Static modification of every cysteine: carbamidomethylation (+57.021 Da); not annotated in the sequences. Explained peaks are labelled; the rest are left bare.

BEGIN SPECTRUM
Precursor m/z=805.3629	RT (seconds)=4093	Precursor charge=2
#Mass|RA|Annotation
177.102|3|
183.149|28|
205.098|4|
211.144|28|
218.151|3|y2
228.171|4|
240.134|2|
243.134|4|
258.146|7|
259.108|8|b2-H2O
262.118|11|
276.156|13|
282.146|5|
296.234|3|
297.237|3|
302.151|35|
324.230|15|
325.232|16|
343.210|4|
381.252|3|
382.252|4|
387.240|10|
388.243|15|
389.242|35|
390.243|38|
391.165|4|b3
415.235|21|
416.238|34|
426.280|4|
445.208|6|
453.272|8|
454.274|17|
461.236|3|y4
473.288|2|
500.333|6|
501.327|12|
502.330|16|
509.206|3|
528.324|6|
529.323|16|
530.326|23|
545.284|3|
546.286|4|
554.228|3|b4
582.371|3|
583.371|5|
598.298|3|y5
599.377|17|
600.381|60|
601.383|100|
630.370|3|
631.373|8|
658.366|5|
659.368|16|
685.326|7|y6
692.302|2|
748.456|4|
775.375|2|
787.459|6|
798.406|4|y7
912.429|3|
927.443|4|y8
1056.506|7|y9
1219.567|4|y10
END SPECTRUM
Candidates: {"(+42.01)-SFNYEEISHNEAK": "strong, 90%"}
Molecular formula: C70H100N18O26; Theoretical neutral mass: 1608.7056 Da; Intensity explained: 7%; Observed mass: 1608.711 Da; Order not shown by the fragments: S1-N3, N10-E11, A12-K13

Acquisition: The sample analysed here came from Bombyx mori. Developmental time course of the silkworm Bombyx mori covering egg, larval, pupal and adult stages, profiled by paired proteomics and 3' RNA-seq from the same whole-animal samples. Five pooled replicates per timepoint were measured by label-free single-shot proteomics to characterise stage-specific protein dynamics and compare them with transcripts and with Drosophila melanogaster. Conditions of this sample: material: whole animal; time: pupa, day 3 post-pupation; stage: pupa. Cleavage enzyme: trypsin. MS2 spectra: HCD, acquired on Orbitrap Exploris 480.